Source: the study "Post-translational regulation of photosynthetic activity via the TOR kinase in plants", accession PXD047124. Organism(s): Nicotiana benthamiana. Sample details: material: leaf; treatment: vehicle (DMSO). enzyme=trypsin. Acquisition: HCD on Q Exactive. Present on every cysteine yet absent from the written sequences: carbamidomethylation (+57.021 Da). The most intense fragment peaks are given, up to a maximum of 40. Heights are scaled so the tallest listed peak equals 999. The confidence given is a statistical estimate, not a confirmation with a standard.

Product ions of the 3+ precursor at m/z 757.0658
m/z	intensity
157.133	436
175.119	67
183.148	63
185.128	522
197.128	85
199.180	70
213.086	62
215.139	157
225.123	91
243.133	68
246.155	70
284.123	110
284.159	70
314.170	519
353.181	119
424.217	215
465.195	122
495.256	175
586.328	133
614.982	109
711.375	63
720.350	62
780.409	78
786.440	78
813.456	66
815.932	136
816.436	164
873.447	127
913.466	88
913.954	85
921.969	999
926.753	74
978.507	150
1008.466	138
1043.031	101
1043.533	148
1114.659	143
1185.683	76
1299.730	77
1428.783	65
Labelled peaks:
1114.659: y11
1185.683: y12
1299.730: y13
1428.783: y14
780.409: y15++
815.932: y16++
873.447: y17++
921.969: y18++
978.507: y19++
1043.031: y20++
185.128: b2
314.170: b3
913.466: y18-NH3++
157.133: a2
213.086: PD internal
215.139: IE-CO internal
225.123: IE-H2O internal
243.133: IE internal
284.123: PDA internal
816.436: y16++ isotope
1043.533: y20++ isotope
Putative peptide: AIELPDAMENAGAALIREVASK
ID confidence: 0.90
Also possible: none
Modified residues: none; Elemental formula: C97H165N27O33S; Theoretical neutral mass: 2268.1784 Da; Precursor error: -1.2 ppm; Matched intensity: 70%; Neutral mass: 2268.176 Da; Stretches of unproven order: A1-I2, G12-K22